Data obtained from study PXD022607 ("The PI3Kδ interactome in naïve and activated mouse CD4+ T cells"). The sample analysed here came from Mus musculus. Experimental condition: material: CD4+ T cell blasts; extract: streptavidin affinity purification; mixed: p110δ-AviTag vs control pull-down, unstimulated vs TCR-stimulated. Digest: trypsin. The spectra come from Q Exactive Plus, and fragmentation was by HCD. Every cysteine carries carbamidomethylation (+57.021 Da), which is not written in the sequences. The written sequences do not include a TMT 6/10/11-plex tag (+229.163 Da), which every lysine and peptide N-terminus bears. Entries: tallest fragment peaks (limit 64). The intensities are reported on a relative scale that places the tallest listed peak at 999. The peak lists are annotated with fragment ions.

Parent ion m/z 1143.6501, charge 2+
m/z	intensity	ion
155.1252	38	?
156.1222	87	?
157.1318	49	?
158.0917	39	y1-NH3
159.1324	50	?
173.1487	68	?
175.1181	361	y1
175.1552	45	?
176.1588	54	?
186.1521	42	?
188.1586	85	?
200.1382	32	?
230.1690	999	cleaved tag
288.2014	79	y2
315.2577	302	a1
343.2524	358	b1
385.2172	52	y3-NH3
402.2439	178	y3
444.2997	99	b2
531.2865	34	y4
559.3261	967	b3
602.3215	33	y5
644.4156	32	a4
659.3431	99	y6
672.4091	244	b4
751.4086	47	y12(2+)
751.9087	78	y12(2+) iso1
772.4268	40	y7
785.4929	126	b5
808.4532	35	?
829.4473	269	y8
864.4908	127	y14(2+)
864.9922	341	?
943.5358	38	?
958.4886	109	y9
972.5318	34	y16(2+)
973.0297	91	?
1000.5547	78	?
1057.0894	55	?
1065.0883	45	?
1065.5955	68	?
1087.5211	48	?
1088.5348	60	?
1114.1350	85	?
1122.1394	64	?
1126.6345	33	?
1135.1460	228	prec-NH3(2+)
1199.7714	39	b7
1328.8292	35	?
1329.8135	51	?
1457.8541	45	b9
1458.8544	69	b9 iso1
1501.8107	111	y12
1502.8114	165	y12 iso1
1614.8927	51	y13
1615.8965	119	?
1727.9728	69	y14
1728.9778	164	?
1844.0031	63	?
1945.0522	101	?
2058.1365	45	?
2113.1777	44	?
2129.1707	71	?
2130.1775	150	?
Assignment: ITDIIGKEEGLGAENLR - firm, 99%
Modified residues: only the fixed ones | Formula: C94[13C]8H174N24[15N]2O32 | Monoisotopic mass: 2285.2997 Da | Error: -6.1 ppm | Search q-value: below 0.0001 | Protein match: Acetyl-CoA carboxylase 1 (Acaca, Q5SWU9) | Protein positions: 1781-1797 | Taxon: Mus musculus | Precursor neutral mass: 2285.286 Da